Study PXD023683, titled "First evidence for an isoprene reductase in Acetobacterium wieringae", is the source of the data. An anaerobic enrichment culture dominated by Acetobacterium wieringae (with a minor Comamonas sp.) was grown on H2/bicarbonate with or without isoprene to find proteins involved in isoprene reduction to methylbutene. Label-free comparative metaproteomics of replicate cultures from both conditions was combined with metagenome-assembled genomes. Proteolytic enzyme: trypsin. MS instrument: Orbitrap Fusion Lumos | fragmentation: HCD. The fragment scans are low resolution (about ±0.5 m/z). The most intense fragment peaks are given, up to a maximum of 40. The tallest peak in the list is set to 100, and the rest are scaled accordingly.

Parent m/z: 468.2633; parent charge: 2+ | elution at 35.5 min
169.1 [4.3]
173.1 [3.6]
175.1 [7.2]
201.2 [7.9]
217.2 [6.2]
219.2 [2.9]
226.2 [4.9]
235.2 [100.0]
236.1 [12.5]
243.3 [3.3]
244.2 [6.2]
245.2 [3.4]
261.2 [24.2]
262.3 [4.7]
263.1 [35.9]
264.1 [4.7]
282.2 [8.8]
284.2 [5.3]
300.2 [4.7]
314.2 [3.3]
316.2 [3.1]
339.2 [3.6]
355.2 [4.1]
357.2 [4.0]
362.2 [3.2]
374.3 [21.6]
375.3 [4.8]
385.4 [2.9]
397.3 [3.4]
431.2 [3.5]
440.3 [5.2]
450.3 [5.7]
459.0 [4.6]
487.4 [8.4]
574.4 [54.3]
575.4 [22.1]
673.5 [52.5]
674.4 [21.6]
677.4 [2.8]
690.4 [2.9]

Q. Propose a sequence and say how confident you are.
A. DFVSILNK
Confidence: 0.99

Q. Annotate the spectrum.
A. 235.2 = a2; 243.3 = y2-H2O; 261.2 = y2; 263.1 = b2; 357.2 = y3-NH3; 362.2 = b3; 374.3 = y3; 375.3 = y3 isotope; 431.2 = b4-H2O; 487.4 = y4; 574.4 = y5; 575.4 = y5 isotope; 673.5 = y6; 674.4 = y6 isotope

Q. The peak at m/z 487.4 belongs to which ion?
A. The ion y4 accounts for m/z 487.4: the last 4 residues (ILNK), charge 1+.

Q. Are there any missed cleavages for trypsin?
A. None.

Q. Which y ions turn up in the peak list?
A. y2, y3, y4, y5 and y6.